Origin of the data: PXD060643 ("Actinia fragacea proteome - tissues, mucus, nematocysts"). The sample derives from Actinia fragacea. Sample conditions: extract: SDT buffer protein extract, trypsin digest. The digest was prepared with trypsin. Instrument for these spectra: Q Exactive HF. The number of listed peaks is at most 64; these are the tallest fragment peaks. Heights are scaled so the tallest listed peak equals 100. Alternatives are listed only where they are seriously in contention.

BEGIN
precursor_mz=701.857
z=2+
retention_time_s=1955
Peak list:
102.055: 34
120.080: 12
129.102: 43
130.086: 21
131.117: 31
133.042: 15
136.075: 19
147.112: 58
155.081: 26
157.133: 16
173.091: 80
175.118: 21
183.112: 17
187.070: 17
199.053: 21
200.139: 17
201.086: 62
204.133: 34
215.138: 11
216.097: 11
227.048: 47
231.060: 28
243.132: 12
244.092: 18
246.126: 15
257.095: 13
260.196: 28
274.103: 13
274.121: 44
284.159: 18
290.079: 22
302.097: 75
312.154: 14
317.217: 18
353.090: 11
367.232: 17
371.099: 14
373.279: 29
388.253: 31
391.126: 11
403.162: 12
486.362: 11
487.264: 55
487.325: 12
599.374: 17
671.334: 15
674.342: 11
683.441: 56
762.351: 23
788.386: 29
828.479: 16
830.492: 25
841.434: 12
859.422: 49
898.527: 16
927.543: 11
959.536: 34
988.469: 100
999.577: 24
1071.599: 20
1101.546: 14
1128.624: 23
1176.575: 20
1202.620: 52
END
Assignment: AEGGEEENTILIK
How sure: very strong
Modified residues: none
Calculated mass: 1401.6987 Da
Cleavages seen: 7 of 12
Observed mass: 1401.699 Da
Stretches of unproven order: A1-E2, G3-E5, E7-T9
Fragment matches: 102.055: immonium E | 129.102: y1-H2O | 130.086: y1-NH3 | 147.112: y1 | 173.091: a2 | 201.086: b2 | 244.092: internal EGG | 260.196: y2 | 373.279: y3 | 486.362: y4 | 683.441: y6-H2O | 830.492: y7 | 959.536: y8 | 1202.620: y11
Probable second peptide in the scan: IC[Carbamidomethyl]ETSQPVVAIGK (2+, m/z 701.38): 204.133: y2 | 274.121: b2 | 317.217: y3 | 388.253: y4 | 403.162: b3 | 487.325: y5 | 898.527: y9 | 999.577: y10 | 1128.624: y11